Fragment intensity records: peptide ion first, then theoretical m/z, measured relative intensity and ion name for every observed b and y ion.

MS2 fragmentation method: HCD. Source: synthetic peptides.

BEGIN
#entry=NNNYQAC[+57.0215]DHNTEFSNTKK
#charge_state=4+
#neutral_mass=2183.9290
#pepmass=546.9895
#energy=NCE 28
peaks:
147.11 = 70 (y1)
229.09 = 370 (b2)
275.21 = 20 (y2)
289.17 = 70 (y5^2)
343.14 = 90 (b3)
362.70 = 170 (y6^2)
376.26 = 40 (y3)
402.54 = 40 (y10^3)
440.88 = 40 (y11^3)
477.75 = 20 (y8^2)
490.30 = 130 (y4)
494.22 = 80 (y12^3)
506.20 = 100 (b4)
517.90 = 609 (y13^3)
560.59 = 140 (y14^3)
577.33 = 290 (y5)
614.94 = 340 (y15^3)
634.26 = 20 (b5)
652.96 = 130 (y16^3)
660.81 = 130 (y11^2)
666.75 = 20 (b11^2)
680.28 = 50 (b17^3)
724.40 = 340 (y6)
731.28 = 50 (b12^2)
740.83 = 340 (y12^2)
776.35 = 999 (y13^2)
840.38 = 360 (y14^2)
853.44 = 50 (y7)
921.91 = 70 (y15^2)
954.49 = 40 (y8)
END

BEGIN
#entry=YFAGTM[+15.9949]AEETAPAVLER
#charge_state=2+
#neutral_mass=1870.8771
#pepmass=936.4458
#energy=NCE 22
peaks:
175.12 = 90 (y1)
304.16 = 130 (y2)
311.14 = 120 (b2)
382.18 = 70 (b3)
417.25 = 519 (y3)
439.20 = 20 (b4)
516.31 = 60 (y4)
540.25 = 60 (b5)
587.35 = 30 (y5)
684.40 = 999 (y6)
687.28 = 90 (b6)
717.35 = 40 (y13^2)
745.86 = 100 (y14^2)
755.44 = 330 (y7)
758.32 = 100 (b7)
781.38 = 440 (y15^2)
854.91 = 50 (y16^2)
856.49 = 260 (y8)
887.36 = 90 (b8)
985.53 = 270 (y9)
1016.40 = 90 (b9)
1114.57 = 230 (y10)
1117.45 = 100 (b10)
1185.61 = 270 (y11)
1188.49 = 250 (b11)
1332.65 = 120 (y12)
1356.58 = 20 (b13)
1433.69 = 20 (y13)
1455.65 = 80 (b14)
1490.72 = 80 (y14)
1561.75 = 30 (y15)
1568.73 = 20 (b15)
END

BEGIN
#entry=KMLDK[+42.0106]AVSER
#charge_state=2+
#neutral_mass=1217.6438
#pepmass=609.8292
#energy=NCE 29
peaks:
175.12 = 130 (y1)
260.14 = 80 (b2)
304.16 = 20 (y2)
366.21 = 20 (y6^2)
373.23 = 80 (b3)
391.19 = 160 (y3)
480.26 = 40 (y8^2)
488.25 = 150 (b4)
490.26 = 120 (y4)
545.78 = 20 (y9^2)
561.30 = 260 (y5)
658.36 = 30 (b5)
729.40 = 30 (b6)
731.40 = 490 (y6)
828.46 = 70 (b7)
846.43 = 490 (y7)
959.52 = 999 (y8)
1044.54 = 30 (b9)
1090.56 = 719 (y9)
END

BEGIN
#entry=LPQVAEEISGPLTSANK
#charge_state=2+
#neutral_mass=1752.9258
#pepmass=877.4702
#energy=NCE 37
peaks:
147.11 = 145 (y1)
211.14 = 363 (b2)
261.16 = 363 (y2)
332.19 = 254 (y3)
339.20 = 636 (b3)
419.22 = 581 (y4)
438.27 = 400 (b4)
509.31 = 127 (b5)
520.27 = 581 (y5)
633.36 = 36 (y6)
638.35 = 182 (b6)
730.41 = 490 (y7)
767.39 = 327 (b7)
787.43 = 799 (y8)
820.93 = 36 (y16^2)
874.46 = 999 (y9)
880.48 = 91 (b8)
987.55 = 454 (y10)
1024.53 = 73 (b10)
1116.59 = 291 (y11)
1245.63 = 345 (y12)
1316.67 = 636 (y13)
1415.74 = 309 (y14)
1543.80 = 54 (y15)
END

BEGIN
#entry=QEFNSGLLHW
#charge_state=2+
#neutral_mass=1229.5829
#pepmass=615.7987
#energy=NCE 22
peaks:
205.10 = 200 (y1)
258.11 = 669 (b2)
342.16 = 679 (y2)
405.18 = 170 (b3)
413.71 = 80 (y7^2)
455.24 = 539 (y3)
487.25 = 430 (y8^2)
513.75 = 320 (b9^2)
519.22 = 60 (b4)
551.77 = 40 (y9^2)
568.32 = 260 (y4)
625.35 = 999 (y5)
663.27 = 20 (b6)
712.38 = 959 (y6)
776.36 = 30 (b7)
826.42 = 669 (y7)
889.44 = 50 (b8)
973.49 = 969 (y8)
1026.50 = 60 (b9)
1102.53 = 110 (y9)
END

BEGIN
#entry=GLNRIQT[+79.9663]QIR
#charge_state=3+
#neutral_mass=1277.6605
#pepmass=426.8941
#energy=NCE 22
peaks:
171.11 = 100 (b2)
175.12 = 30 (y1)
221.13 = 20 (b4^2)
277.67 = 10 (b5^2)
288.20 = 30 (y2)
341.70 = 30 (b6^2)
416.26 = 40 (y3)
432.21 = 10 (b7^2)
441.26 = 40 (b4)
497.76 = 80 (y7^2)
552.78 = 10 (b9^2)
554.34 = 30 (b5)
554.78 = 999 (y8^2)
597.28 = 20 (y4)
682.40 = 20 (b6)
725.33 = 10 (y5)
838.42 = 10 (y6)
END